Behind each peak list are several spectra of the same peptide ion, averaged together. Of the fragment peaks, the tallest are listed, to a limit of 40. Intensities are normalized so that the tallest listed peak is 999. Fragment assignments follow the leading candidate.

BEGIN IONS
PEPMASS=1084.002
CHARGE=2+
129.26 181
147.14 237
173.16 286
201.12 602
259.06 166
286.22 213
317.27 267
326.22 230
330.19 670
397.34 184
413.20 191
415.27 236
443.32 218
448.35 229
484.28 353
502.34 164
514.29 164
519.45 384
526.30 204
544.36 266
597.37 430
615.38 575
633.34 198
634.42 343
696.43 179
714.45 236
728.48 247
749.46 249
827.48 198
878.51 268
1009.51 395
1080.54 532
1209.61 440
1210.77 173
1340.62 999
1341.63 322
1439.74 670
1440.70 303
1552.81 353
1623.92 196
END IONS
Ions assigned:
* 147.14 = y(1)
* 317.27 = y(3)
* 448.35 = y(4)
* 519.45 = y(5)
* 634.42 = y(6)
* 749.46 = y(7)
* 878.51 = y(8)
* 1009.51 = y(9)
* 1080.54 = y(10)
* 1209.61 = y(11)
* 1340.62 = y(12)
* 1439.74 = y(13)
* 1552.81 = y(14)
* 1623.92 = y(15)
* 201.12 = b(2)
* 330.19 = b(3)
* 443.32 = b(4)
* 544.36 = b(5)
* 615.38 = b(6)
* 728.48 = b(7)
* 827.48 = b(8)
* 129.26 = y(1)-H2O
* 502.34 = y(5)-NH3
* 526.30 = b(5)-H2O
* 597.37 = b(6)-H2O
* 173.16 = a(2)
* 415.27 = a(4)
* 1210.77 = y(11) isotope
* 1341.63 = y(12) isotope
* 1440.70 = y(13) isotope
Putative IDs:
1. AEEITALVMEAMEDDAMAVK	high
PTMs: none
Chemical formula: C90H151N21O34S3
Share of listed intensity explained: 83%
Backbone bonds with an ion: 17 of 19
Residues the ladder does not order: A1-E2, A18-V19

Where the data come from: The sample derives from Zea mays. Ions fragmented via HCD. MS2 resolution: low (0.5 m/z tolerance).